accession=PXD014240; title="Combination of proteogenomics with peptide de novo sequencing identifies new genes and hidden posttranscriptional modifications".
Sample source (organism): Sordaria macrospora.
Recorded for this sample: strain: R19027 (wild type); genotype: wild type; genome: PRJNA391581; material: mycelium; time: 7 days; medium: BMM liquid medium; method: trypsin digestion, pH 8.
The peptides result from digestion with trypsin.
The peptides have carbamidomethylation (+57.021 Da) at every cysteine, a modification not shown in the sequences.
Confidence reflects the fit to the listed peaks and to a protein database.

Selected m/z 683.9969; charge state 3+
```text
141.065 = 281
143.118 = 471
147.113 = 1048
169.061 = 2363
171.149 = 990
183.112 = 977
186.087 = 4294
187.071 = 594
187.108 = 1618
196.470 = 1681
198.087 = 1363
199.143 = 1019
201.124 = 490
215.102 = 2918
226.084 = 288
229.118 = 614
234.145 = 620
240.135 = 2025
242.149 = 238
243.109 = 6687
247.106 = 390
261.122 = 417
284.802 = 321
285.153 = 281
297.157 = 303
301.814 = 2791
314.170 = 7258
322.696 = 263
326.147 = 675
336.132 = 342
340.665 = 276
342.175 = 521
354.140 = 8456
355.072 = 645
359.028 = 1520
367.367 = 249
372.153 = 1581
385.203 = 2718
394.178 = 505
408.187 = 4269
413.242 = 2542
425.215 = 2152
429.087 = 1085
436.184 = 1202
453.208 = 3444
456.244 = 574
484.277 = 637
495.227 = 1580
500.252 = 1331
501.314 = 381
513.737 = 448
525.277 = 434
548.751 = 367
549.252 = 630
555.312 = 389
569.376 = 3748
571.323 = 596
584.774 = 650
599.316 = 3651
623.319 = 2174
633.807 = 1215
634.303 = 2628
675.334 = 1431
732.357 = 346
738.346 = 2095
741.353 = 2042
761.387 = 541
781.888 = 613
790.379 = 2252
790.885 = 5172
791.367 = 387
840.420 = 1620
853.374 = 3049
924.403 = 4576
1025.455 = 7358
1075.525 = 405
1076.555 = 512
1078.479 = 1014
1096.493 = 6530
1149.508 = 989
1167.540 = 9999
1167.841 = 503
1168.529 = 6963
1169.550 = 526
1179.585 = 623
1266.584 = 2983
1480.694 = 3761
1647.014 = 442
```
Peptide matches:
1. EGGQVVDVVAATADDKTCSK (99%)
PTMs: only the fixed ones
Molecular formula: C83H140N24O34S
Error: +0.2 ppm
Bond coverage: 16 of 19
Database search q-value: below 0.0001
From protein: DUF7136 domain-containing protein (SMACR_09585, A0A8S8ZF28)
Order taken from the database: E1-G2, G3-Q4, D7-V8
Fragment annotation:
y1: 147.113
y2: 234.145
y3: 394.178
y4: 495.227
y5: 623.319
y6: 738.346
y7: 853.374
y8: 924.403
y9: 1025.455
y10: 1096.493
y10^2+: 548.751
y11: 1167.540
y12: 1266.584
y12^2+: 633.807
y14: 1480.694
y15^2+: 790.379
b2: 187.071
b4: 372.153
y10-18: 1078.479
y11-18: 1149.508
b2-18: 169.061
b3-18: 226.084
b4-18: 354.140
b5-18: 453.208
b13-18: 1179.585
int. VV-28: 171.149
int. GQ: 186.087
int. VD-28: 187.108
int. VV: 199.143
int. VD: 215.102
int. VAA: 242.149
int. GGQ: 243.109
int. VVD: 314.170
int. GGQV: 342.175
int. VVDV: 413.242